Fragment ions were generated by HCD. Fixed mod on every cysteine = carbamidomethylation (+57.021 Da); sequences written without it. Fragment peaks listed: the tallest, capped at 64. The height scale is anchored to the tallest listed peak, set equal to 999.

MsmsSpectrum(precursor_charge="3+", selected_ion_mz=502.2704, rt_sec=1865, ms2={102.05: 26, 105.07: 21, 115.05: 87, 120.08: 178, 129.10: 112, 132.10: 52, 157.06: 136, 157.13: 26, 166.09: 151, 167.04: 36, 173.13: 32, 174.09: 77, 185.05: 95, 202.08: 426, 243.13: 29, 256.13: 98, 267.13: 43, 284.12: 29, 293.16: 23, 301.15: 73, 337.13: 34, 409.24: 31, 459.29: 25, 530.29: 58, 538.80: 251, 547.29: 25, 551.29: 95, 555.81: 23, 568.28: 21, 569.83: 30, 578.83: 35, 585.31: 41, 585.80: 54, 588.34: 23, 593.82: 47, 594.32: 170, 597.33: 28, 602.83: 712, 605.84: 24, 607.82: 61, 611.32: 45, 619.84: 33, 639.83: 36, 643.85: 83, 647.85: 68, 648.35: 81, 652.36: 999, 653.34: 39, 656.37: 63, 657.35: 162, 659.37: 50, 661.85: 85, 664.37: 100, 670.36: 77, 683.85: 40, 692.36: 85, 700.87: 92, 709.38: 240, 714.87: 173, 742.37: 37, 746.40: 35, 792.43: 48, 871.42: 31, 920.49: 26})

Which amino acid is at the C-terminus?
F = phenylalanine.

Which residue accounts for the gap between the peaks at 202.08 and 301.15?
A gap of 99.07 fits valine (V), residue mass 99.07.

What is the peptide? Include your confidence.
#1 SNVQRQQIRQTF	very strong, 99%

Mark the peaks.
120.08 immonium F; 166.09 y1; 174.09 a2; 185.05 b2-NH3; 202.08 b2; 267.13 y2; 284.12 b3-NH3; 293.16 b5^2+; 301.15 b3; 530.29 y8-NH3^2+; 538.80 y8^2+; 547.29 b9-NH3^2+; 551.29 y4; 555.81 b9^2+; 568.28 b5-NH3; 585.31 b5; 593.82 y9-H2O^2+; 594.32 y9-NH3^2+; 602.83 y9^2+; 611.32 b10-NH3^2+; 619.84 b10^2+; 643.85 y10-NH3^2+; 652.36 y10^2+; 661.85 b11-NH3^2+; 664.37 y5; 670.36 b11^2+; 700.87 y11-NH3^2+; 709.38 y11^2+; 792.43 y6; 920.49 y7

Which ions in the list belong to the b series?
b2, b3, b5, b9, b10 and b11.